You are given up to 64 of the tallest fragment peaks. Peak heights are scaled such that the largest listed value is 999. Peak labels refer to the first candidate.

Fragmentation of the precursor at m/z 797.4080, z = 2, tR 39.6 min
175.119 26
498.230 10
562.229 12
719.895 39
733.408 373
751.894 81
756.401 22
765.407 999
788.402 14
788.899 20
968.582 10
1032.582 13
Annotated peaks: 175.12 -> y1 +R, 1032.58 -> y9, 562.23 -> b4, 968.58 -> y9-CH4SO, 498.23 -> b4-CH4SO, 765.41 -> p-CH4SO++, 788.40 -> p-H2O++, 788.90 -> p-NH3++
Interpretation: M(ox)REEGLQLVSM(ox)IR, 0.60
Precursor neutral mass: 1592.801 Da

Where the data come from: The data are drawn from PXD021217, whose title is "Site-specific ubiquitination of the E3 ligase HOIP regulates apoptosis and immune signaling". The origin of the sample is Homo sapiens. Sample details: strain: HEK293T; material: cells; extract: GST-linear TUBE pulldown, in-gel tryptic digest. Proteins were proteolysed with trypsin. How were the spectra acquired? On Q Exactive, using HCD.